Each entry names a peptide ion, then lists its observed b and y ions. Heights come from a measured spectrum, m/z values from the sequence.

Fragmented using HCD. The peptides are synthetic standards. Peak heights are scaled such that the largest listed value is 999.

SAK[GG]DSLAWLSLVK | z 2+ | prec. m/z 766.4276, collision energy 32
Peak: 147.1128 / 200 (y1)
Peak: 159.0764 / 50 (b2)
Peak: 246.1812 / 220 (y2)
Peak: 359.2653 / 100 (y3)
Peak: 401.2143 / 689 (b3)
Peak: 446.2973 / 390 (y4)
Peak: 516.2413 / 130 (b4)
Peak: 559.3813 / 260 (y5)
Peak: 603.2733 / 30 (b5)
Peak: 687.3930 / 440 (y11++)
Peak: 716.3574 / 100 (b6)
Peak: 722.9116 / 80 (y12++)
Peak: 745.4607 / 430 (y6)
Peak: 787.3945 / 130 (b7)
Peak: 816.4978 / 529 (y7)
Peak: 929.5818 / 250 (y8)
Peak: 973.4738 / 90 (b8)
Peak: 1016.6139 / 579 (y9)
Peak: 1086.5579 / 60 (b9)
Peak: 1131.6409 / 999 (y10)
Peak: 1173.5898 / 40 (b10)
Peak: 1373.7787 / 100 (y11)

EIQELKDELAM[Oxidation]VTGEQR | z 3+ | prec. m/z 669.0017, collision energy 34
Peak: 175.1190 / 140 (y1)
Peak: 243.1339 / 90 (b2)
Peak: 295.6483 / 20 (y5++)
Peak: 303.1775 / 270 (y2)
Peak: 371.1925 / 110 (b3)
Peak: 418.7002 / 30 (y7++)
Peak: 432.2201 / 50 (y3)
Peak: 454.2187 / 20 (y8++)
Peak: 489.2416 / 470 (y4)
Peak: 493.2455 / 20 (b8++)
Peak: 500.2351 / 70 (b4)
Peak: 549.7875 / 10 (b9++)
Peak: 585.3060 / 30 (b10++)
Peak: 590.2892 / 999 (y5)
Peak: 613.3192 / 50 (b5)
Peak: 689.3577 / 609 (y6)
Peak: 696.8430 / 100 (y12++)
Peak: 753.3851 / 60 (y13++)
Peak: 817.9064 / 30 (y14++)
Peak: 836.3931 / 190 (y7)
Peak: 856.4411 / 50 (b7)
Peak: 881.9356 / 40 (y15++)
Peak: 907.4302 / 130 (y8)
Peak: 985.4836 / 110 (b8)
Peak: 1020.5143 / 40 (y9)
Peak: 1098.5677 / 40 (b9)
Peak: 1149.5569 / 20 (y10)
Peak: 1169.6049 / 40 (b10)
Peak: 1264.5837 / 40 (y11)

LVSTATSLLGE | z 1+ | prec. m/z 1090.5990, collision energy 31
Peak: 148.0604 / 155 (y1)
Peak: 205.0819 / 133 (y2)
Peak: 213.1598 / 444 (b2)
Peak: 300.1918 / 355 (b3)
Peak: 318.1660 / 488 (y3)
Peak: 401.2395 / 333 (b4)
Peak: 431.2500 / 222 (y4)
Peak: 472.2766 / 999 (b5)
Peak: 573.3243 / 400 (b6)
Peak: 619.3297 / 222 (y6)
Peak: 660.3563 / 777 (b7)
Peak: 773.4404 / 733 (b8)
Peak: 886.5244 / 311 (b9)

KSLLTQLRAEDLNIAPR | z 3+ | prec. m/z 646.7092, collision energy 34
Peak: 175.1190 / 100 (y1)
Peak: 216.1343 / 40 (b2)
Peak: 272.1717 / 60 (y2)
Peak: 329.2183 / 20 (b3)
Peak: 343.2088 / 40 (y3)
Peak: 442.3024 / 20 (b4)
Peak: 456.2929 / 30 (y4)
Peak: 570.3358 / 30 (y5)
Peak: 577.8174 / 30 (y10++)
Peak: 634.3595 / 40 (y11++)
Peak: 683.4199 / 200 (y6)
Peak: 698.3888 / 70 (y12++)
Peak: 741.9174 / 30 (b13++)
Peak: 748.9126 / 370 (y13++)
Peak: 798.4468 / 50 (y7)
Peak: 805.4547 / 320 (y14++)
Peak: 861.9967 / 410 (y15++)
Peak: 905.5127 / 999 (y16++)
Peak: 927.4894 / 30 (y8)
Peak: 998.5266 / 50 (y9)

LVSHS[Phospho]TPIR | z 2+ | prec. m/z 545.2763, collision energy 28
Peak: 175.1190 / 100 (y1)
Peak: 213.1598 / 160 (b2)
Peak: 288.2030 / 20 (y2)
Peak: 300.1918 / 40 (b3)
Peak: 385.2558 / 120 (y3)
Peak: 395.6840 / 220 (y6++)
Peak: 437.2507 / 50 (b4)
Peak: 439.2000 / 999 (y7++)
Peak: 486.3035 / 110 (y4)
Peak: 488.7342 / 240 (y8++)
Peak: 604.2491 / 20 (b5)
Peak: 653.3018 / 120 (y5)
Peak: 705.2968 / 20 (b6)
Peak: 790.3607 / 40 (y6)
Peak: 802.3495 / 10 (b7)
Peak: 877.3928 / 320 (y7)
Peak: 915.4335 / 30 (b8)
Peak: 976.4612 / 30 (y8)

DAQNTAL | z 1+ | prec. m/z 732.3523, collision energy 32
Peak: 187.0713 / 969 (b2)
Peak: 203.1390 / 202 (y2)
Peak: 315.1299 / 999 (b3)
Peak: 429.1729 / 504 (b4)
Peak: 530.2205 / 676 (b5)
Peak: 601.2576 / 262 (b6)

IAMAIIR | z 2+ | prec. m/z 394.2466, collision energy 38
Peak: 175.1190 / 779 (y1)
Peak: 185.1284 / 509 (b2)
Peak: 288.2030 / 180 (y2)
Peak: 316.1689 / 310 (b3)
Peak: 387.2061 / 150 (b4)
Peak: 401.2871 / 230 (y3)
Peak: 472.3242 / 619 (y4)
Peak: 603.3647 / 999 (y5)
Peak: 674.4018 / 999 (y6)

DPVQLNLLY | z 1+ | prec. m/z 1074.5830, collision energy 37
Peak: 182.0812 / 20 (y1)
Peak: 213.0870 / 629 (b2)
Peak: 295.1652 / 40 (y2)
Peak: 312.1554 / 929 (b3)
Peak: 440.2140 / 999 (b4)
Peak: 553.2980 / 460 (b5)
Peak: 667.3409 / 140 (b6)
Peak: 780.4250 / 70 (b7)

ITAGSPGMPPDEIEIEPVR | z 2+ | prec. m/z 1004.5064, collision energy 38
Peak: 175.1190 / 220 (y1)
Peak: 215.1390 / 100 (b2)
Peak: 371.2401 / 300 (y3)
Peak: 500.2827 / 80 (y4)
Peak: 613.3668 / 170 (y5)
Peak: 647.3379 / 659 (y11++)
Peak: 742.4094 / 160 (y6)
Peak: 855.4935 / 190 (y7)
Peak: 984.5360 / 270 (y8)
Peak: 1099.5630 / 180 (y9)
Peak: 1196.6157 / 300 (y10)
Peak: 1293.6685 / 999 (y11)
Peak: 1481.7305 / 40 (y13)
Peak: 1578.7832 / 140 (y14)